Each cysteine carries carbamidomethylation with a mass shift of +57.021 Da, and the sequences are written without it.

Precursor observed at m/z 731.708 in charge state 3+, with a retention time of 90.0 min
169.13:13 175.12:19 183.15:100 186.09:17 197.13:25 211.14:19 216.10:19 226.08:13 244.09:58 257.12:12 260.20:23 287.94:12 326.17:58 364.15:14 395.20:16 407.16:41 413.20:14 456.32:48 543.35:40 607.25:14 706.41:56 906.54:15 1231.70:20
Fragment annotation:
260.20: y2
456.32: y4
543.35: y5
706.41: y6
906.54: y8
1231.70: y11
244.09: b2
407.16: b3
607.25: b5
226.08: b2-H2O
216.10: a2
169.13: VP-CO internal
183.15: PI-CO internal
186.09: GQ internal
197.13: VP internal
211.14: PI internal
257.12: AGQ internal
326.17: PID internal
364.15: EYA internal
413.20: PIDS internal
Ranked matches: {"NEYAEAGQVPIDSIYSPVLK": "good, 90%"}
PTMs: none | Matched intensity: 93% | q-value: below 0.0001

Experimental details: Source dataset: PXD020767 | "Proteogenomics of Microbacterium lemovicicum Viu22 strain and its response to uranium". The sample was prepared from Microbacterium sp. LEw-1055. Conditions of this sample: strain: Viu22. Protease used: trypsin. Recorded on Q Exactive HF.